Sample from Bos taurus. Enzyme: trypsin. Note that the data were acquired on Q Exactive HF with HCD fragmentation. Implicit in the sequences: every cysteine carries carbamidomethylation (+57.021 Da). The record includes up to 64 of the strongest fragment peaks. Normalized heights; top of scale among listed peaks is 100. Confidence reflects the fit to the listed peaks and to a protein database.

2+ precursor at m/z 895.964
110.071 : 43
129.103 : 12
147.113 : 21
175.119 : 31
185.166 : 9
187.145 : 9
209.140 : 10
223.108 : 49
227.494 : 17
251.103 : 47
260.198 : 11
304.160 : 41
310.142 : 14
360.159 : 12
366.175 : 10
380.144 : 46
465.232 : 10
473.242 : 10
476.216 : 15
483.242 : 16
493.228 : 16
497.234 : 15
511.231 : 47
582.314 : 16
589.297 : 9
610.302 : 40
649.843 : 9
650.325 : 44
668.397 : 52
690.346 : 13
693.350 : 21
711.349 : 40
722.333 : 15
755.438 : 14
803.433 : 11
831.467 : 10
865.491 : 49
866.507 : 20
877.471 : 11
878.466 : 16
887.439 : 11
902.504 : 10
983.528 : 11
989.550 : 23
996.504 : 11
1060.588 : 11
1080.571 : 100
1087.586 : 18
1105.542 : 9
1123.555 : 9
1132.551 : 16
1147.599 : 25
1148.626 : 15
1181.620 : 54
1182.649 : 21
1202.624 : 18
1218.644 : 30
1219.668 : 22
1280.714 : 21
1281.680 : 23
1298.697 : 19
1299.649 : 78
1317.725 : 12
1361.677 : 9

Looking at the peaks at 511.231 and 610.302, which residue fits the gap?
Gap 99.071: valine (V), residue mass 99.068.

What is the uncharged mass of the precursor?
Taking the proton mass 1.00728 off the m/z and then multiplying by 2 gives 1789.913 Da.

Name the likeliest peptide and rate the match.
EMLHVTPPMSPPDVLK
Conf.: secure, 99%

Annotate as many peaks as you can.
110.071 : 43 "imm(H)"
129.103 : 12 "y1-H2O"
147.113 : 21 "y1"
175.119 : 31 "none"
185.166 : 9 "none"
187.145 : 9 "none"
209.140 : 10 "none"
223.108 : 49 "none"
227.494 : 17 "none"
251.103 : 47 "none"
260.198 : 11 "y2"
304.160 : 41 "none"
310.142 : 14 "internal PPD"
360.159 : 12 "none"
366.175 : 10 "none"
380.144 : 46 "none"
465.232 : 10 "none"
473.242 : 10 "none"
476.216 : 15 "none"
483.242 : 16 "none"
493.228 : 16 "b4-H2O"
497.234 : 15 "none"
511.231 : 47 "b4"
582.314 : 16 "y11-H2O(2+)"
589.297 : 9 "none"
610.302 : 40 "b5"
649.843 : 9 "none"
650.325 : 44 "b12-H2O(2+)"
668.397 : 52 "y6"
690.346 : 13 "none"
693.350 : 21 "b6-H2O"
711.349 : 40 "b6"
722.333 : 15 "none"
755.438 : 14 "y7"
803.433 : 11 "none"
831.467 : 10 "none"
865.491 : 49 "none"
866.507 : 20 "none"
877.471 : 11 "none"
878.466 : 16 "none"
887.439 : 11 "precursor-NH3(2+)"
902.504 : 10 "none"
983.528 : 11 "y9"
989.550 : 23 "none"
996.504 : 11 "none"
1060.588 : 11 "none"
1080.571 : 100 "y10"
1087.586 : 18 "none"
1105.542 : 9 "none"
1123.555 : 9 "none"
1132.551 : 16 "none"
1147.599 : 25 "none"
1148.626 : 15 "none"
1181.620 : 54 "y11"
1182.649 : 21 "none"
1202.624 : 18 "none"
1218.644 : 30 "none"
1219.668 : 22 "none"
1280.714 : 21 "y12"
1281.680 : 23 "none"
1298.697 : 19 "none"
1299.649 : 78 "none"
1317.725 : 12 "none"
1361.677 : 9 "none"

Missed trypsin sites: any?
The peptide contains none.

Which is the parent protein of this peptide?
Sulfide:quinone oxidoreductase, mitochondrial (SQOR, F1MKF8), residues 290 to 305; number of other genes with the same peptide: 1.

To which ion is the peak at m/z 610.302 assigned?
The m/z 610.302 peak is b5, meaning the first 5 residues (EMLHV), charge 1+.

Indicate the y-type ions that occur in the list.
y1, y2, y6, y7, y9, y10, y11 and y12.